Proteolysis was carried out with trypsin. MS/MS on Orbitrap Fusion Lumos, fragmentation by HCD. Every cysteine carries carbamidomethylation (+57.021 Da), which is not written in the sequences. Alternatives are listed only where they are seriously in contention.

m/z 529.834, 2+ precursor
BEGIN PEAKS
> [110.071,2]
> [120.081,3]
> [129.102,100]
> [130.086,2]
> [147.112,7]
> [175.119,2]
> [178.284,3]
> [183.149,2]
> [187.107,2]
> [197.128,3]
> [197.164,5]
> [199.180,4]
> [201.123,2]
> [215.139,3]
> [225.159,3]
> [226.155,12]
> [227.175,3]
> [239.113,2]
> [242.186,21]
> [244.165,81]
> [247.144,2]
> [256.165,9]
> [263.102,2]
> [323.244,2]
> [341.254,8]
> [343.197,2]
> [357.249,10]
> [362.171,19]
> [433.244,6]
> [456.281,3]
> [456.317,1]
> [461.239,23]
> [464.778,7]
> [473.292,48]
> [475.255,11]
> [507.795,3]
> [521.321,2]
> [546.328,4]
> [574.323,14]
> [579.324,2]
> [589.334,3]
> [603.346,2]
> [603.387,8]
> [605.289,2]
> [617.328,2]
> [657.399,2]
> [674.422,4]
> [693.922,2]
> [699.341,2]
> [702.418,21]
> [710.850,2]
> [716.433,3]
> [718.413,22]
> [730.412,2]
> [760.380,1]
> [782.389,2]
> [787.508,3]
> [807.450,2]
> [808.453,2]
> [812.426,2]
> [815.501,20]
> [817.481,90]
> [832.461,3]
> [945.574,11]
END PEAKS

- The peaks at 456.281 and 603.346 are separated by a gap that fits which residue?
  The residue matching the gap of 147.065 is phenylalanine (F), residue mass 147.068.

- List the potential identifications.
  IKVDFVIPK
Match confidence: 99%

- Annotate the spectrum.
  {"120.081": "immonium F", "129.102": "y1-18", "130.086": "y1-17", "147.112": "y1", "225.159": "b2-17", "226.155": "y2-18", "242.186": "b2", "244.165": "y2", "247.144": "int FV", "263.102": "int DF", "323.244": "b3-18", "341.254": "b3", "343.197": "b6-17^2", "357.249": "y3", "362.171": "int VDF", "456.281": "b4", "456.317": "y4", "461.239": "int VDFV", "464.778": "y8-17^2", "473.292": "y8^2", "475.255": "int DFVI", "521.321": "p-17^2", "603.346": "b5", "603.387": "y5", "674.422": "a6", "702.418": "b6", "718.413": "y6", "787.508": "a7", "815.501": "b7", "817.481": "y7", "945.574": "y8"}